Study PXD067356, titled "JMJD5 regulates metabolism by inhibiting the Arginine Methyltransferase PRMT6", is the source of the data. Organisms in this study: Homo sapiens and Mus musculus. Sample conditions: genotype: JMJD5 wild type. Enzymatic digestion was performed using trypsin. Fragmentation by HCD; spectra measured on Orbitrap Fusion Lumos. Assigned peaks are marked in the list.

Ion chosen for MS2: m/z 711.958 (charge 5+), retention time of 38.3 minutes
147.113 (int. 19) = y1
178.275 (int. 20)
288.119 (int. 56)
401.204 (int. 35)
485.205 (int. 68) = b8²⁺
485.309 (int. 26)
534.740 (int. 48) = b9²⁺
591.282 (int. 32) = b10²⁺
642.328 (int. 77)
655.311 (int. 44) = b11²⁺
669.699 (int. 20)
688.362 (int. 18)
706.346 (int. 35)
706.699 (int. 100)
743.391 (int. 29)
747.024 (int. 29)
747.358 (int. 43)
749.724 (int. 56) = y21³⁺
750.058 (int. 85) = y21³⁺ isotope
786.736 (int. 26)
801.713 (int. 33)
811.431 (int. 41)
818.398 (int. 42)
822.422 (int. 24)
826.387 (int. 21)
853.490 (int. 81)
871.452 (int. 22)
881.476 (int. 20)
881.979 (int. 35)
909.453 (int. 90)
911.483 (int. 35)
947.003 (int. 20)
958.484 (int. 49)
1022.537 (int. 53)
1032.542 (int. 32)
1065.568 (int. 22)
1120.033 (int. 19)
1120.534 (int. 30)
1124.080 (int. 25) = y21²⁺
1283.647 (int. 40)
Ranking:
#1 REDQSSHEVLQPLLSSSEGRPFRLGTGANMEK, 0.60
#2 none of these, 0.40
Neutral mass: 3554.754 Da
Likely co-fragmented peptide: APSRQISLPDLSQEEPQLK/3 at m/z 712.71, with 485.309 y4; 743.391 y6; 853.490 b8; 871.452 y7; 958.484 y8; 1065.568 b10; 1283.647 y11